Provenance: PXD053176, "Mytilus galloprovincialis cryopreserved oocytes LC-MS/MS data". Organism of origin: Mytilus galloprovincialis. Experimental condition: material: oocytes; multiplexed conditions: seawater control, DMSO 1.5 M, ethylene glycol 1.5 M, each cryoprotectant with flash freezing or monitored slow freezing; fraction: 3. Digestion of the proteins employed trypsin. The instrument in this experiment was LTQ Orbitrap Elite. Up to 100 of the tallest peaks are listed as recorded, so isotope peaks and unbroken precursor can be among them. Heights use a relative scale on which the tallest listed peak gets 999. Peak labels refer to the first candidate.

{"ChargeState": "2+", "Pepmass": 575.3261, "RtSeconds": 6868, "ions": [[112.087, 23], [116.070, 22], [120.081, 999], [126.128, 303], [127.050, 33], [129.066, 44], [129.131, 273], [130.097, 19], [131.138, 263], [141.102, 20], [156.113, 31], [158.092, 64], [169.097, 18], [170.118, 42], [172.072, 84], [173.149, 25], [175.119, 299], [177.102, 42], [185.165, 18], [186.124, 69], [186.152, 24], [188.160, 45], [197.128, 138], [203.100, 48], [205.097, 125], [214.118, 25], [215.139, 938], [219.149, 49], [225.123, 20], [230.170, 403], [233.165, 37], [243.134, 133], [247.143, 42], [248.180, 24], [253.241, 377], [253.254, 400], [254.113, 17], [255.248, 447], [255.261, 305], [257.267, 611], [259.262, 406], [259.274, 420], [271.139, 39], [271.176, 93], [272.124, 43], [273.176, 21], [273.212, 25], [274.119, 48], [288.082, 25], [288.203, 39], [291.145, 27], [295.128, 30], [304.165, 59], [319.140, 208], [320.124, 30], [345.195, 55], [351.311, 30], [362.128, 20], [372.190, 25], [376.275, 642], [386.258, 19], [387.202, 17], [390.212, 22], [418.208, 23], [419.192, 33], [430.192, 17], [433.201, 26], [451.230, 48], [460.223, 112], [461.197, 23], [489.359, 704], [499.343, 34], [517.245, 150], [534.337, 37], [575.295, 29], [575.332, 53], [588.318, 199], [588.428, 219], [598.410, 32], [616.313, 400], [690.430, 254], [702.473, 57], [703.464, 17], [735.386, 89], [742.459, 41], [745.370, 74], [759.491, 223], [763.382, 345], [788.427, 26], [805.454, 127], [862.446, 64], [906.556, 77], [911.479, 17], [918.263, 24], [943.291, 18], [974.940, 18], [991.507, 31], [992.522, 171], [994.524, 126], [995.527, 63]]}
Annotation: Imm-R-NH3 (112.087), Imm-F (120.081), reporter (126.128), reporter (129.131), reporter (131.138), y1-NH3 (158.092), y1 (175.119), tag ion (230.170), y2-NH3 (271.176), internal-DGV (272.124), y2 (288.203), internal-GVF (304.165), b1 (345.195), internal-DGVF (419.192), b2 (460.223), b3 (517.245), y4 (534.337), a4 (588.318), b4 (616.313), y6 (690.430), a5 (735.386), b5-H2O (745.370), b5 (763.382), y7-NH3 (788.427), y7 (805.454), b6 (862.446)
What it could be:
1. (tmt)-DDGVFVLR: 99%
Elemental formula: C49[13C]4H85N12[15N]O15 | Theoretical neutral mass: 1148.6393 Da | Matched intensity: 36% | Cleavages seen: 7 of 7 | Taxon: Mytilus galloprovincialis | Measured neutral mass: 1148.638 Da